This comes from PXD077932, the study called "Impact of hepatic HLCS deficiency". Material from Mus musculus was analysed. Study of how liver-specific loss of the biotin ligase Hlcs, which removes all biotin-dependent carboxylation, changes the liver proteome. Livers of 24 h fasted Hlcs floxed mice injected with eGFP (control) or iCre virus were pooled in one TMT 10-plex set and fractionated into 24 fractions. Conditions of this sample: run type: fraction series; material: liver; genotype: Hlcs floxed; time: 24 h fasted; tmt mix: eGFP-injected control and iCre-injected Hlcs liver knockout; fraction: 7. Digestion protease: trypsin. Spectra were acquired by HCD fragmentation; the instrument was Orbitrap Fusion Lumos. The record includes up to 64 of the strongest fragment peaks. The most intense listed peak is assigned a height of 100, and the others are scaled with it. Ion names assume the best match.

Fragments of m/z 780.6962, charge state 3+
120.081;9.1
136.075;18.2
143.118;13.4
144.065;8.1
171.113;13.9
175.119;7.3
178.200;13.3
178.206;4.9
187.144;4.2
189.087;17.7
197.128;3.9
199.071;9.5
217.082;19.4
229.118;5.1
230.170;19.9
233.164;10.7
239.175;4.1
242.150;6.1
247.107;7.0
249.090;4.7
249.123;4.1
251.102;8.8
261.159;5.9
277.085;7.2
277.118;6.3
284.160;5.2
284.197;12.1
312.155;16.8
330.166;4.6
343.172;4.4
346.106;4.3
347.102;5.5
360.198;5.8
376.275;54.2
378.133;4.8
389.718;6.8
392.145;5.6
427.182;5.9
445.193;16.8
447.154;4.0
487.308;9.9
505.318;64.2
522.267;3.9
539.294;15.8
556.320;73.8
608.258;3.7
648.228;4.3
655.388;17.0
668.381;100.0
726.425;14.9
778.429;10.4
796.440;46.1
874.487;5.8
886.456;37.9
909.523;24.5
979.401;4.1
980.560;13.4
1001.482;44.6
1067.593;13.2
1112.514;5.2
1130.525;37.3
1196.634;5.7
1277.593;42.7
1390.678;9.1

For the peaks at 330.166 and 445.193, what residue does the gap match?
That is a gap of 115.027, so it matches aspartate (D) (residue mass 115.027).

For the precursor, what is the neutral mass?
From (m/z − 1.00728) × 3 we get 2339.067 Da.

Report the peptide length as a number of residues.
A total of 18 residues.

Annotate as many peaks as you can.
Imm-Y at 136.075; a2 at 189.087; b2-H2O at 199.071; b2 at 217.082; LD internal at 229.118; cleaved tag at 230.170; LQ internal at 242.150; TM[Oxidation] internal at 249.090; YS internal at 251.102; M[Oxidation]E internal at 277.085; b3-H2O at 312.155; b3 at 330.166; y1 at 376.275; TM[Oxidation]E internal at 378.133; y4-H2O²⁺ at 389.718; b4-H2O at 427.182; b4 at 445.193; y2-H2O at 487.308; y2 at 505.318; b5 at 608.258; y3 at 668.381; y4-H2O at 778.429; y4 at 796.440; y5 at 909.523; b9-H2O at 979.401; y6 at 980.560; y7 at 1067.593; y8 at 1196.634

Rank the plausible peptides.
DTLDYSSNTM[Oxidation]ESALQYEK[TMT6plex] - confident, 99%

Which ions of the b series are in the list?
b2, b3, b4 and b5.